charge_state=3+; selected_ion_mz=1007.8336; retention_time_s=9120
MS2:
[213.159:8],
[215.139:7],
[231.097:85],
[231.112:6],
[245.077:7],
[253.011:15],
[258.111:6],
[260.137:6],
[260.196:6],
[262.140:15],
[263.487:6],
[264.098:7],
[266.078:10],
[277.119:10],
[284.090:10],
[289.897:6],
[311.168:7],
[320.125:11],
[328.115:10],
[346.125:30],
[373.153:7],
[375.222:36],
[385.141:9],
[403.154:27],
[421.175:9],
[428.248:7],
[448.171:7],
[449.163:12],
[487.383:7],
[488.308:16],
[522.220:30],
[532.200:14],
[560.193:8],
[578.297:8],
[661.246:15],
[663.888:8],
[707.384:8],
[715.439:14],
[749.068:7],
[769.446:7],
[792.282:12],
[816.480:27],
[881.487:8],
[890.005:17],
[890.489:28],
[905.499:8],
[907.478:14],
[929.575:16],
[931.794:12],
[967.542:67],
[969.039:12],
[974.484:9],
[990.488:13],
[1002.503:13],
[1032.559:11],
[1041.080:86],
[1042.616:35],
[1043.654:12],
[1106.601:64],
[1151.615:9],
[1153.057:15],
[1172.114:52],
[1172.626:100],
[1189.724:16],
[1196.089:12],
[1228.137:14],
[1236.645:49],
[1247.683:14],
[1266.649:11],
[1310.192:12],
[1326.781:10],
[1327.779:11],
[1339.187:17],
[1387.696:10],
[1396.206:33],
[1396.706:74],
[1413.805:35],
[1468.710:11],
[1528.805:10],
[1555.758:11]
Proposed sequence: TEDGFEMMFGVNHLSHFLLTNLLLDK
Conf.: very high, 99%
Modified residues: none
Theoretical neutral mass: 3020.4776 Da
Bond coverage: 17 of 25
Protein: Uncharacterized protein (NEMVEDRAFT_v1g190533, A7SJM9)
Species: Nematostella vectensis
Measured neutral mass: 3020.479 Da
Stretches of unproven order: T1-E2, G10-L14, F17-L18, N21-L22, D25-K26
Marked peaks: 215.139 [int(LT)], 231.097 [b2], 245.077 [int(ED)], 262.140 [y2], 277.119 [int(FE)], 320.125 [int(DGF)], 328.115 [b3-H2O], 346.125 [b3], 375.222 [y3], 385.141 [b4-H2O], 449.163 [int(EDGF)], 488.308 [y4], 532.200 [b5-H2O], 661.246 [b6-H2O], 663.888 [y11(2+)], 715.439 [y6], 792.282 [b7-H2O], 816.480 [y7], 929.575 [y8], 967.542 [y17(2+)], 1032.559 [y18-NH3(2+)], 1041.080 [y18(2+)], 1106.601 [y19(2+)], 1172.114 [y20(2+)], 1189.724 [y10], 1228.137 [y21-NH3(2+)], 1236.645 [y21(2+)], 1310.192 [y22(2+)], 1326.781 [y11], 1327.779 [y11 isotope], 1387.696 [y24-NH3(2+)], 1396.206 [y24(2+)], 1396.706 [y24(2+) isotope], 1413.805 [y12]

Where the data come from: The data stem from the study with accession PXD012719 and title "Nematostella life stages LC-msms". The biological source of the sample is Nematostella vectensis. Enzymatic digestion was performed using trypsin. Precursors were fragmented using HCD; instrument: Q Exactive.